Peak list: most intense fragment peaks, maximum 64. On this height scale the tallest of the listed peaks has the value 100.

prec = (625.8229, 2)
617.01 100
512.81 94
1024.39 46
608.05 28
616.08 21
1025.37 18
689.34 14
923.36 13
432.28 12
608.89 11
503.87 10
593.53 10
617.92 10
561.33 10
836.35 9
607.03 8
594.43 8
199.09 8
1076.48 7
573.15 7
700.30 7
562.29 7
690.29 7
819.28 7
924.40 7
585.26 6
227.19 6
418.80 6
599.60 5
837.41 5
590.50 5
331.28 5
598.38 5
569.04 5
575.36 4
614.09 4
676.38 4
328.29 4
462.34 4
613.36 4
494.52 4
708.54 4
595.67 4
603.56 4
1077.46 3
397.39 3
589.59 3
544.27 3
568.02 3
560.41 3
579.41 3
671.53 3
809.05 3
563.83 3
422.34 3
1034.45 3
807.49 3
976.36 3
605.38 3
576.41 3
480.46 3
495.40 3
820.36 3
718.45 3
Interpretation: LITSM[+15.9949]QETGVR [99%]
Precursor mass error: -1.9 ppm
Matched intensity: 60%
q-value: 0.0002
Assignments: 199.09: a2 | 227.19: b2 | 328.29: b3 | 331.28: y3 | 432.28: y4 | 503.87: y9-H2O++ | 512.81: y9++ | 561.33: y5 | 562.29: b5 | 617.01: prec-H2O++ | 689.34: y6 | 836.35: y7 | 837.41: y7 isotope | 923.36: y8 | 924.40: y8 isotope | 1024.39: y9 | 1025.37: y9 isotope | 1076.48: b10 | 1077.46: b10 isotope

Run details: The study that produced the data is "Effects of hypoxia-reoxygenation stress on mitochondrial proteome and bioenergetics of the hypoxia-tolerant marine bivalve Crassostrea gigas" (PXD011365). The sample originates from Magallana gigas. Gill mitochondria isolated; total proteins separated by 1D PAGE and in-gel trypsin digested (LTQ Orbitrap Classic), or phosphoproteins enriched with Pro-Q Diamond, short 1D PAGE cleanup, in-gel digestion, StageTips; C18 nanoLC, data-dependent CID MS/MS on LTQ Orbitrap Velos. The sample: material: gill mitochondria; extract: phosphoprotein-enriched mitochondrial proteins. Digestion: trypsin. MS/MS fragmentation: CID. Fragment m/z values are accurate only to about 0.5.